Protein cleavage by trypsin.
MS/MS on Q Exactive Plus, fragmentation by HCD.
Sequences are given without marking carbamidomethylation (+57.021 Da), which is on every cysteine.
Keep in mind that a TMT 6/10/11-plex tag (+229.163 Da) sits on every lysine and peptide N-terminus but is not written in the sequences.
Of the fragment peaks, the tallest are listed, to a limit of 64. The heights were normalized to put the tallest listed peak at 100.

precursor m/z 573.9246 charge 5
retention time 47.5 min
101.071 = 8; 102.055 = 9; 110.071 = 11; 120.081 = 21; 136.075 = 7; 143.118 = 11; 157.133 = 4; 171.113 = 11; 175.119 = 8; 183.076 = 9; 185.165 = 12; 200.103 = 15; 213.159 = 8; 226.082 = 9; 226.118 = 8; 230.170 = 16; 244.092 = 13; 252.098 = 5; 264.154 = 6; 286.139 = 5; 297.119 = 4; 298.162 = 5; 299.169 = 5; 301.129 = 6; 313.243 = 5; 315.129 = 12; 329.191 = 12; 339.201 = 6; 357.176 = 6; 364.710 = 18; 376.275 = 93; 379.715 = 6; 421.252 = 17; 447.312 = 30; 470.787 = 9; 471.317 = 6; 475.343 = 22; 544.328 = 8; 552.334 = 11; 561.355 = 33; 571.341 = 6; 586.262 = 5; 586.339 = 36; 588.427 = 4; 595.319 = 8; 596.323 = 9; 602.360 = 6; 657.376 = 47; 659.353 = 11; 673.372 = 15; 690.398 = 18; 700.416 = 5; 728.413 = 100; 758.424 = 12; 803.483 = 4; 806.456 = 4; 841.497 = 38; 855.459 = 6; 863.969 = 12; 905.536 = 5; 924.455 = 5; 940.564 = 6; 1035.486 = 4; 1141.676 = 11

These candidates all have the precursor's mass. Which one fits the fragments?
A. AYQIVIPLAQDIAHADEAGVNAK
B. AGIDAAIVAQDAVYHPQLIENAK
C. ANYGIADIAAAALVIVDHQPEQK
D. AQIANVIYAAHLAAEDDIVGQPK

B, i.e. AGIDAAIVAQDAVYHPQLIENAK.

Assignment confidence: almost certain
Peak annotations: y1 +K = 376.275 | y2 +A = 447.312 | y3 +N = 561.355 | y4 +E = 690.398 | y5 +I = 803.483 | y8 +PQL = 1141.676 | y8++ = 571.341 | y12++ = 806.456 | y13++ +D = 863.969 | b3 +AGI = 471.317 | b4 +D = 586.339 | b5 +A = 657.376 | b6 +A = 728.413 | b7 +I = 841.497 | b8 +V = 940.564 | y3-NH3 = 544.328 | y4-NH3 = 673.372 | y13-NH3++ = 855.459 | a6 = 700.416 | internal GI-CO = 143.118 | internal GI = 171.113 | internal IV-CO = 185.165 | internal AQ = 200.103 | internal IV = 213.159 | internal PQ = 226.118 | internal QD = 244.092 | internal GID = 286.139 | internal VAQ = 299.169 | internal YH = 301.129 | internal AQD = 315.129 | internal PQL = 339.201 | internal IEN = 357.176 | Imm-Q = 101.071 | Imm-E = 102.055 | Imm-H = 110.071 | Imm-Y = 136.075 | cleaved tag = 230.170